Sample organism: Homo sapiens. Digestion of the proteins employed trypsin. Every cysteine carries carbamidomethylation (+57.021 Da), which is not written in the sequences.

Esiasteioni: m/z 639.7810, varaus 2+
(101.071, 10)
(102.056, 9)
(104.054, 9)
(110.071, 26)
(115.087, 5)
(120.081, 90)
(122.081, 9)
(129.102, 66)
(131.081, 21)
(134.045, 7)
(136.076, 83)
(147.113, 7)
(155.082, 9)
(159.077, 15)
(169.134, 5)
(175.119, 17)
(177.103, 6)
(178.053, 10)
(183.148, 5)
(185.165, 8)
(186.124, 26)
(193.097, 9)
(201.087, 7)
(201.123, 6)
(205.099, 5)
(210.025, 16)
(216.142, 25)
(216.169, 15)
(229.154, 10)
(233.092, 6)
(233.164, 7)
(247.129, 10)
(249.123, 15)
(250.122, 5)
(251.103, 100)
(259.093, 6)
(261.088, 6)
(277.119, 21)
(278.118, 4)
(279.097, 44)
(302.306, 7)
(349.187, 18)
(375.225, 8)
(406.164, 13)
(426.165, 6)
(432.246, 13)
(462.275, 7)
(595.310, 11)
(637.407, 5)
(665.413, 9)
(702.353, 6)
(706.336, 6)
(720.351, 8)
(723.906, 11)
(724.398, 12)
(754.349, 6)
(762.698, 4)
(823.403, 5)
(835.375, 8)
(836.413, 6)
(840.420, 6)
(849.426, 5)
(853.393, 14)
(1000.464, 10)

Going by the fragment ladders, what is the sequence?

The precursor ion (m/z 639.7810, charge 2+) has a neutral mass of 1277.547 Da.

y ladder, read from the C-terminal end, beginning with water plus a proton (19.018):
y1 134.045: +115.027 = D
y2 247.129: +113.084 = L/I
y3 375.225: +128.096 = K
y4 432.246: +57.021 = G
y5 595.310: +163.064 = Y
y7 853.393: +258.083 = a gap consistent with E + E
y8 1000.464: +147.071 = F
From the last y ion to the intact peptide (MH+): 278.09 = maybe D + Y, or F + M, or M + M(+15.99); order not shown

From a start of one proton (1.007), the b ions read from the N-terminal end:
b2 279.097: +278.090 = maybe D + Y, or F + M, or M + M(+15.99); order not shown
b3 426.165: +147.068 = F

Reading, N- to C-terminus: <278.090>F<258.083>YGKLD (unresolved stretches are given as masses). I and L are not distinguished.

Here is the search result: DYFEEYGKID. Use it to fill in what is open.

278.090: DY, 278.090 by calculation
258.083: EE, 258.085 by calculation
Peptide mass: 1277.545 Da (calculated).

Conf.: 99%
Fragment matches: 134.045: y1; 247.129: y2; 375.225: y3; 432.246: y4; 595.310: y5; 853.393: y7; 1000.464: y8; 279.097: b2; 426.165: b3; 706.336: y6-H2O; 261.088: b2-H2O; 251.103: a2; 186.124: internal GK; 249.123: internal FE-CO; 259.093: internal EE; 277.119: internal FE; 349.187: internal YGK; 406.164: internal FEE; 462.275: internal YGKI; 102.056: imm. E; 120.081: imm. F; 136.076: imm. Y